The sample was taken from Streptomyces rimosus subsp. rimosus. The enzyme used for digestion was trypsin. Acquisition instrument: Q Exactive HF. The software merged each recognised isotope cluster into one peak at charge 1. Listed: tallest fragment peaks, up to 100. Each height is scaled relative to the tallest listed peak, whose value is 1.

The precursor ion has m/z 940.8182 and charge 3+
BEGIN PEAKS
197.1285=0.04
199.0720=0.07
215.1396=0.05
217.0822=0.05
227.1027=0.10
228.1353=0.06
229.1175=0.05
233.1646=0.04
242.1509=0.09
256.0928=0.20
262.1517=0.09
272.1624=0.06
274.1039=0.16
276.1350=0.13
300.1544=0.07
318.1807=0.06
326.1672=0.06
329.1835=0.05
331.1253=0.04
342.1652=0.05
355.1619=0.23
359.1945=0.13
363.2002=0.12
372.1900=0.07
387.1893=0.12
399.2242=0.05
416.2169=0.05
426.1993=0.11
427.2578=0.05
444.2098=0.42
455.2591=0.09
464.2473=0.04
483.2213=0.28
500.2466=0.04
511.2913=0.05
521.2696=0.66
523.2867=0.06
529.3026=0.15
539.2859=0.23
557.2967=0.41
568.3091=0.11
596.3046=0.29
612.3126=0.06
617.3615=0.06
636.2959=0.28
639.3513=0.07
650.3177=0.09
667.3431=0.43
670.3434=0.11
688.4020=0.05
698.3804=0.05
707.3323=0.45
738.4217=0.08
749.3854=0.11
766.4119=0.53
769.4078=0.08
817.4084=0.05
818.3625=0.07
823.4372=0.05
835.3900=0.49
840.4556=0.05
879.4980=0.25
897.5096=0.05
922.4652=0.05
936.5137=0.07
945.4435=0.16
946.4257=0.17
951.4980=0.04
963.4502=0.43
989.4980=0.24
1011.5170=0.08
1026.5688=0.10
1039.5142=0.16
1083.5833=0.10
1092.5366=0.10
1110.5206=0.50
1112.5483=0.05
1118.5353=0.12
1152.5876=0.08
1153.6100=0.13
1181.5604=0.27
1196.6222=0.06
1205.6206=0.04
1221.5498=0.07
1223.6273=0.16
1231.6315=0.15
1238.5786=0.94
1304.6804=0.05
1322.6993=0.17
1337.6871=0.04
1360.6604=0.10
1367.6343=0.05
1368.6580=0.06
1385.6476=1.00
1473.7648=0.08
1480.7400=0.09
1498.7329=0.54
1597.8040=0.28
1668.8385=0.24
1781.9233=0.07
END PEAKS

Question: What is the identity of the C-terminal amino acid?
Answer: R, that is, arginine.

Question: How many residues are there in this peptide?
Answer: Number of residues: 27.

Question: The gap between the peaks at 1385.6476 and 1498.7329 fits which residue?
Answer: They sit 113.0853 apart, and that matches leucine or isoleucine (L/I) (residue mass 113.0841).

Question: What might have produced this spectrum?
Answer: DTGIGIPEQQLAVIFGAFQQADGTTSR
Match confidence: 90%

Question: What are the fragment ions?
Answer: y2 (262.1517), y3 (363.2002), y4 (464.2473), y5 (521.2696), y6 (636.2959), y7 (707.3323), y8 (835.3900), y9 (963.4502), y10 (1110.5206), y11 (1181.5604), y12 (1238.5786), y13 (1385.6476), y14 (1498.7329), y15 (1597.8040), y16 (1668.8385), y17 (1781.9233), b2 (217.0822), b3 (274.1039), b4 (387.1893), b5 (444.2098), b6 (557.2967), b10 (1039.5142), b11 (1152.5876), b12 (1223.6273), b13 (1322.6993), y8-NH3 (818.3625), y9-H2O (945.4435), y9-NH3 (946.4257), y12-NH3 (1221.5498), y13-H2O (1367.6343), b2-H2O (199.0720), b3-H2O (256.0928), b5-H2O (426.1993), b6-H2O (539.2859), b12-H2O (1205.6206), b13-H2O (1304.6804), a4 (359.1945), a5 (416.2169), a6 (529.3026), a10 (1011.5170), internal-PE (227.1027), internal-GIG (228.1353), internal-QL (242.1509), internal-TGI (272.1624), internal-FQ (276.1350), internal-IFG (318.1807), internal-TGIG (329.1835), internal-PEQ (355.1619), internal-PEQQ (483.2213), internal-PEQQL (596.3046), internal-PEQQLA (667.3431)

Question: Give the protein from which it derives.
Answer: histidine kinase (barA1, A0ABY3YRU7), residues 1040 to 1066.

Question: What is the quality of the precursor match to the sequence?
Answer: Calculated m/z 940.8103 implies an error of +8.4 ppm.